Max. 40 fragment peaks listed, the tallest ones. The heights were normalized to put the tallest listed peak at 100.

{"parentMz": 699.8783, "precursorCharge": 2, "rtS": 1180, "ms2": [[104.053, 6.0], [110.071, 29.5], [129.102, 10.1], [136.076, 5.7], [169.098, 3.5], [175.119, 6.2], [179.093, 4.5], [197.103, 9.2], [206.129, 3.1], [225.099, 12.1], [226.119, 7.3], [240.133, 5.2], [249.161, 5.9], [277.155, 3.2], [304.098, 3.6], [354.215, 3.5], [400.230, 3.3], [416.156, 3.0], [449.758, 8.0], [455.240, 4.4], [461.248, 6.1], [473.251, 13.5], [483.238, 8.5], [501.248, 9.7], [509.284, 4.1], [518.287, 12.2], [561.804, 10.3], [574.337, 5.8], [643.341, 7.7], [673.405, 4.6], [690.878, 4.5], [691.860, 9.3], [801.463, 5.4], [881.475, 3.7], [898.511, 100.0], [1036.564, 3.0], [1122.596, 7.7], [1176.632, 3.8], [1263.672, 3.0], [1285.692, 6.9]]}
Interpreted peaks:
y1 +R 175.119
y4 +GQT 461.248
y5 +L 574.337
y6 +V 673.405
y7 +Q 801.463
y8 +P 898.511
y8^2 449.758
y9^2 +H 518.287
y10 +S 1122.596
y10^2 561.804
y11^2 +Y 643.341
b2 +LY 277.155
b4 +SH 501.248
y8-NH3 881.475
y9-H2O^2 509.284
b4-H2O 483.238
a2 249.161
a4 473.251
p-H2O^2 690.878
internal-SH-CO 197.103
internal-SH 225.099
internal-PQ 226.119
imm. H 110.071
imm. Y 136.076
ID: LYSHPQVLGQTR
Est. probability: 0.99
Chemical formula: C62H99N19O18
Theoretical neutral mass: 1397.7415 Da
Protein: Bifunctional chorismate mutase/prephenate dehydratase (Amuc_0009, B2UL67)
Location: 211-222

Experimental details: Sampled organism(s): Akkermansia muciniphila ATCC BAA-835. Sample conditions: strain: MucT (ATCC BAA-835); material: cells; medium: basal medium; treatment: vehicle control; time: 12 h. Protease for the digest: trypsin. Which instrument and fragmentation? Orbitrap Exploris 480 and HCD.